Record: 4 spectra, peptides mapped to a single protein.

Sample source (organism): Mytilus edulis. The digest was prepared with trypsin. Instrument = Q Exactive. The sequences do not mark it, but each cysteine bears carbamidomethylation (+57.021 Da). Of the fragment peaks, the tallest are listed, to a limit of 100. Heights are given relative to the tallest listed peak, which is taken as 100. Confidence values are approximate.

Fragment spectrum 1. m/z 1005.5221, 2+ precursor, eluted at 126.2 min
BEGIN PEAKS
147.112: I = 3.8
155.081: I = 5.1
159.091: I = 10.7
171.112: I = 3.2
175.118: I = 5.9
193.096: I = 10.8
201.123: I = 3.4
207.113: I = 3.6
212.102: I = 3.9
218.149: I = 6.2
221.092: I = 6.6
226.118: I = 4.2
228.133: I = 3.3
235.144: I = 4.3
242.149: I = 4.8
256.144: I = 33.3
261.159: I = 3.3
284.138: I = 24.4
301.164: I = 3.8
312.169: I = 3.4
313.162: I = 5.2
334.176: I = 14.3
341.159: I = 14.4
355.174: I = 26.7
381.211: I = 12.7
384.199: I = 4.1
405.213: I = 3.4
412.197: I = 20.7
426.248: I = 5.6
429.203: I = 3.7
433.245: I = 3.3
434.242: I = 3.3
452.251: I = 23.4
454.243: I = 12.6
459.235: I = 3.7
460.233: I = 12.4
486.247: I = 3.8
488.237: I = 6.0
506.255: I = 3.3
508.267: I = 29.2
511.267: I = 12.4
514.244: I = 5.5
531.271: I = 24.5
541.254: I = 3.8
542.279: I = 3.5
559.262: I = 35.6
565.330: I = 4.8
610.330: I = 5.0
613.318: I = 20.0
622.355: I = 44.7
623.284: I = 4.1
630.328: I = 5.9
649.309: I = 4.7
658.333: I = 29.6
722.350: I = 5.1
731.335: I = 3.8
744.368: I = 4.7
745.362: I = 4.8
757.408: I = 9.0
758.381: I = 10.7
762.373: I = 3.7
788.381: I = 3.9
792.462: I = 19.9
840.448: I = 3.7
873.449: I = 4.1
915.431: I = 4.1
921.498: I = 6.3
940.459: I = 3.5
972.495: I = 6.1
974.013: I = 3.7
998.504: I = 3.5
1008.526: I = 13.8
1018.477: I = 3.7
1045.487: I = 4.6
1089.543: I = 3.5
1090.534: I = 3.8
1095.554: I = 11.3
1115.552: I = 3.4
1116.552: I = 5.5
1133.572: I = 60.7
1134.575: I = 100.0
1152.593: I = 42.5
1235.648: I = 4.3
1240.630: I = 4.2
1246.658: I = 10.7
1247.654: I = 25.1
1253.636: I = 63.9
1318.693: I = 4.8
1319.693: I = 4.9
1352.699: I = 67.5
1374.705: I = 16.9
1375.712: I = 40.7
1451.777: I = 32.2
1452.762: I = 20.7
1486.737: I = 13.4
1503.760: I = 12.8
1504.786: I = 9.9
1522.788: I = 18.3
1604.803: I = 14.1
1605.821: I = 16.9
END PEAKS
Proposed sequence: FGPWAVVTGSSEGIGLAYAK
Chance of being right: 99%
What each peak is:
y1: 147.112
y2: 218.149
y3: 381.211
y4: 452.251
y5: 565.330
y6: 622.355
y8: 792.462
y9: 921.498
y10: 1008.526
y11: 1095.554
y12: 1152.593
y13: 1253.636
y14: 1352.699
y15: 1451.777
y16: 1522.788
b4: 488.237
b5: 559.262
b6: 658.333
b7: 757.408
b11: 1089.543
y2-17: 201.123
y4-18: 434.242
y12-18: 1134.575
y13-18: 1235.648
y16-18: 1504.786
b3-18: 284.138
b5-18: 541.254
b8-18: 840.448
a4: 460.233
a5: 531.271
internal-GP: 155.081
internal-AV: 171.112
internal-GIG: 228.133
internal-GLA: 242.149
internal-GPW: 341.159
internal-PWA: 355.174
internal-GLAY: 405.213
internal-GPWA: 412.197
internal-PWAV: 454.243
Imm-W: 159.091

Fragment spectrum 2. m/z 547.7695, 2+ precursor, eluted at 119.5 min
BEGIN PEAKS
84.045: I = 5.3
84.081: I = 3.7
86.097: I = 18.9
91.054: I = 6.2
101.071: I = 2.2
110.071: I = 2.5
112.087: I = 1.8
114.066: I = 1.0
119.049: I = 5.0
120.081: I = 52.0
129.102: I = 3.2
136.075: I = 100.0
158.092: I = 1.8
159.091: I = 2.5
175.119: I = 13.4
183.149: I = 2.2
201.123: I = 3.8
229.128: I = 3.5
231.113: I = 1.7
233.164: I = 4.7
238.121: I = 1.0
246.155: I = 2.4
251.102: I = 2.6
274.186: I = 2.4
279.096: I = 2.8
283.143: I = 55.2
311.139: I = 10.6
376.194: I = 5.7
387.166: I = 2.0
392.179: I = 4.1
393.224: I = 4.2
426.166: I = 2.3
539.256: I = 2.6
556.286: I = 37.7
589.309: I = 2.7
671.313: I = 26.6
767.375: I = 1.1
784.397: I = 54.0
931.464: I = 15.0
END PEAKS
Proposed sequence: YFLDYFAR
Chance of being right: 99%
What each peak is:
y1: 175.119
y2: 246.155
y3: 393.224
y4: 556.286
y5: 671.313
y6: 784.397
y7: 931.464
b2: 311.139
y1-17: 158.092
y2-17: 229.128
y3-17: 376.194
y6-17: 767.375
a2: 283.143
internal-DY-28: 251.102
internal-DY: 279.096
internal-LDY: 392.179
internal-DYF: 426.166
Imm-L/I: 86.097
Imm-R-17: 112.087
Imm-F: 120.081
Imm-Y: 136.075

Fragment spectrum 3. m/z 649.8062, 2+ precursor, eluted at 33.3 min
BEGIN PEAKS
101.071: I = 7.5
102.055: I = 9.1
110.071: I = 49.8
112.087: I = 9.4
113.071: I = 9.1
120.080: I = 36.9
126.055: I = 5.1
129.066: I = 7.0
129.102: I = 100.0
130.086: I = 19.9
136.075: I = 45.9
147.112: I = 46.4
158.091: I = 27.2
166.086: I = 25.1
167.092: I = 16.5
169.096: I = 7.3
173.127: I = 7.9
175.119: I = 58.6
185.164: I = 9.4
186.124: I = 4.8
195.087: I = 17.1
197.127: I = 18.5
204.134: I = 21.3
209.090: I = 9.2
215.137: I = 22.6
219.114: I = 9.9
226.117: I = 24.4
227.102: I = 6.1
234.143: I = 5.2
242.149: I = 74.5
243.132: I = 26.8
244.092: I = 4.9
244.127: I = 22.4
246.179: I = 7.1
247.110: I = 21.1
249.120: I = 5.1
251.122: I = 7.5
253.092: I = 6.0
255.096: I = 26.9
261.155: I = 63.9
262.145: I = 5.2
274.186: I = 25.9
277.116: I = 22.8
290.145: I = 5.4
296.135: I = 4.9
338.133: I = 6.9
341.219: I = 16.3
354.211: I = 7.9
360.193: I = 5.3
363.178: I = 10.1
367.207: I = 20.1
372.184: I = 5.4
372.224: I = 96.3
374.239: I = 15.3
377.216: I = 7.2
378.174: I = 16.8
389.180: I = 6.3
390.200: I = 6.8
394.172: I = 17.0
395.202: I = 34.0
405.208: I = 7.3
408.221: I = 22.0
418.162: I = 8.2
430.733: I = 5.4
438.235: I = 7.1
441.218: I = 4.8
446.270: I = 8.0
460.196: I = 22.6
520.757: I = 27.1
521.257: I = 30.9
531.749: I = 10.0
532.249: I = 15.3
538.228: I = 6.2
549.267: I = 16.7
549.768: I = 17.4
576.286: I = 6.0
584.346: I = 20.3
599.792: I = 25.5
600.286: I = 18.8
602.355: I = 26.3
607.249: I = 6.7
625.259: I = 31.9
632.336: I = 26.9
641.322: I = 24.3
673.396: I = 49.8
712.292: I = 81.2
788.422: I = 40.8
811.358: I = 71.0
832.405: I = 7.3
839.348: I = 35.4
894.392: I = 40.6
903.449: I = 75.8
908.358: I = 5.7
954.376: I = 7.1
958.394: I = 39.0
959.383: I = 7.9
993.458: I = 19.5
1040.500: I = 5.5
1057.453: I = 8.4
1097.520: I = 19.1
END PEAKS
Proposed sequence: GAIVM(ox)VSSGSCSK
Chance of being right: 99%
What each peak is:
y1: 147.112
y2: 234.143
y3: 394.172
y5: 538.228
y6: 625.259
y7: 712.292
y8: 811.358
y9: 958.394
y10: 1057.453
b2: 129.066
b3: 242.149
b4: 341.219
y1-18: 129.102
y1-17: 130.086
y6-18: 607.249
y9-64: 894.392
y10-64: 993.458
a2: 101.071
internal-IVM(ox): 360.193

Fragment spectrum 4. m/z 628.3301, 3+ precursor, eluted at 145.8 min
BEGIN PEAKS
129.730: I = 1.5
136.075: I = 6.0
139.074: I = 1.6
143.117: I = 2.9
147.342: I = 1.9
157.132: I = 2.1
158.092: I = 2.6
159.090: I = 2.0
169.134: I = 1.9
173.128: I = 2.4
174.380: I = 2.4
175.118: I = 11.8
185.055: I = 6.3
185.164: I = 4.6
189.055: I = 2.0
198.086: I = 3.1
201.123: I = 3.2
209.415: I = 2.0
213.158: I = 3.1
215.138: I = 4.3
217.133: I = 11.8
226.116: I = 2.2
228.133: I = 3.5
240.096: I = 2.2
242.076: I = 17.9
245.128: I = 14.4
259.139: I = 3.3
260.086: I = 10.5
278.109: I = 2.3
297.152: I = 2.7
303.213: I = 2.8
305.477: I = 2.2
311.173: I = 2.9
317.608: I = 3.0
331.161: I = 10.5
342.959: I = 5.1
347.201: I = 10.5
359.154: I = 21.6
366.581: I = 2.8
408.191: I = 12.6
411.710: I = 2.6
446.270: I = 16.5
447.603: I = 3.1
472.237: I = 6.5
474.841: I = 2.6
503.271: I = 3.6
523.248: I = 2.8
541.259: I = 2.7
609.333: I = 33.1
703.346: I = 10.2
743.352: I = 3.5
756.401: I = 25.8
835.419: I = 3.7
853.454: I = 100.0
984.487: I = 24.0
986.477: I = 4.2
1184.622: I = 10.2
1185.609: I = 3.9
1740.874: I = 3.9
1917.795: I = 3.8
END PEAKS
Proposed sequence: DSGVIVQSLMPFYVATR
Chance of being right: 99%
What each peak is:
y1: 175.118
y3: 347.201
y4: 446.270
y5: 609.333
y6: 756.401
y7: 853.454
y8: 984.487
b3: 260.086
b4: 359.154
b5: 472.237
y1-17: 158.092
y2-17: 259.139
b2-18: 185.055
b3-18: 242.076
a4: 331.161
internal-SL-28: 173.128
internal-VI-28: 185.164
internal-SL: 201.123
internal-VI: 213.158
internal-PF-28: 217.133
internal-VQ: 228.133
internal-PF: 245.128
internal-PFY: 408.191
Imm-Y: 136.075

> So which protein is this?
Hydroxysteroid dehydrogenase-like protein 1,Very-long-chain 3-oxoacyl-CoA reductase,Very-long-chain 3-oxoacyl-CoA reductase-B,Inactive hydroxysteroid dehydrogenase-like protein 1 (MEDL_39692, A0A8S3T7W0).

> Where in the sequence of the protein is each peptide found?
FGPWAVVTGSSEGIGLAYAK (66-85), GAIVMVSSGSCSK (236-248), YFLDYFAR (261-268), DSGVIVQSLMPFYVATR (276-292).

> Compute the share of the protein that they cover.
They account for 58 of the protein's 386 residues (15%).